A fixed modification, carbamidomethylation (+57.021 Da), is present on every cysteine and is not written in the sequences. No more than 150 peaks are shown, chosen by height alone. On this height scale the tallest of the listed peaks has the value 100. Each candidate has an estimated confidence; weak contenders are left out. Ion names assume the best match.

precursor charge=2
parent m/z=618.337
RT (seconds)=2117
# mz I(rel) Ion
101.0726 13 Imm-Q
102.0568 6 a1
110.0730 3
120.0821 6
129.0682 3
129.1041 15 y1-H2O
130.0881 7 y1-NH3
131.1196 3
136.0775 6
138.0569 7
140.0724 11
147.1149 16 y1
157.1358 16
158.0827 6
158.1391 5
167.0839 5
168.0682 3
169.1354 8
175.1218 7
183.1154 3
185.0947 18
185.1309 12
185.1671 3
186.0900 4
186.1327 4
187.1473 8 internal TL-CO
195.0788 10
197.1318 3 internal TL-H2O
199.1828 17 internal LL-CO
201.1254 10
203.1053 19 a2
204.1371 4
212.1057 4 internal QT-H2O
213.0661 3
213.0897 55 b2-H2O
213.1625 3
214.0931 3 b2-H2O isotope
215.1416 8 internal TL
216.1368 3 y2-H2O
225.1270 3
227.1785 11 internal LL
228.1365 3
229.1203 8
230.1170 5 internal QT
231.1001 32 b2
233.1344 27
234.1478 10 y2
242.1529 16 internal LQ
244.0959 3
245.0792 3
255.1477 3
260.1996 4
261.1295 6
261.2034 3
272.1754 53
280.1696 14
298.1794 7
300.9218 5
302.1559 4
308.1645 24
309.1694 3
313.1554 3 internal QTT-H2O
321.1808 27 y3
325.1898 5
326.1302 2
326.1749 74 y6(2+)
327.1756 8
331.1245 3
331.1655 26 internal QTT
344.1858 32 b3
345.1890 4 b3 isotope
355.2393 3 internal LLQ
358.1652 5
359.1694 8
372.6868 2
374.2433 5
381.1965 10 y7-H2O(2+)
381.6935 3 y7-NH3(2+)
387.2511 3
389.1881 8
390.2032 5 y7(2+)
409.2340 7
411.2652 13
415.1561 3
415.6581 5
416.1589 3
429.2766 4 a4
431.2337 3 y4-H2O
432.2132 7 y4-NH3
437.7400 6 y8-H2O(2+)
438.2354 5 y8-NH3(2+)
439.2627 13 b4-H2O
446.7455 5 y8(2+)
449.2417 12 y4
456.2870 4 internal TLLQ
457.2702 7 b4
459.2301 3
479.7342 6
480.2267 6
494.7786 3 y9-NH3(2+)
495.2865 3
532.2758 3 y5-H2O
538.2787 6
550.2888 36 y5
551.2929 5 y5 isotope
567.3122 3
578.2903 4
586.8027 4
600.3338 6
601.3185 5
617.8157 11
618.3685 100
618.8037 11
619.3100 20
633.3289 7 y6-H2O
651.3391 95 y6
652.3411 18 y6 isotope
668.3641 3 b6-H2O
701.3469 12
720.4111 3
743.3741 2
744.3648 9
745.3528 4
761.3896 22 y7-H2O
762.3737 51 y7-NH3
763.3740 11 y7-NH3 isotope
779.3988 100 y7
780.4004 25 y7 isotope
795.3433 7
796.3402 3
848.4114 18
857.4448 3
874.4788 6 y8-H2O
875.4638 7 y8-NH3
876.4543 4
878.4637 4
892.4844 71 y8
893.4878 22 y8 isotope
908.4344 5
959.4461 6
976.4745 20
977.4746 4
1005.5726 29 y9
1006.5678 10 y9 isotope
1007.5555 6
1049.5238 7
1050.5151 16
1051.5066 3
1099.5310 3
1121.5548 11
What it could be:
1. ETLLQTTQSSK (firm, 99%)
Theoretical neutral mass: 1234.6405 Da
Backbone bonds with an ion: 9 of 10
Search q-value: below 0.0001
Probable co-eluting peptide: M[Oxidation]IQFYEHPR, charge 2, m/z 618.80; its peaks: y1 175.1218, b2 261.1295, y2 272.1754, b3 389.1881, y3 409.2340, y4 538.2787, y5 701.3469, y6 848.4114, y7 976.4745

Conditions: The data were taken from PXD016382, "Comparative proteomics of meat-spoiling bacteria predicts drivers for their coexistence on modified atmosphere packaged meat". The peptides result from digestion with trypsin. Tandem mass spectra were obtained on Q Exactive HF-X by means of HCD fragmentation.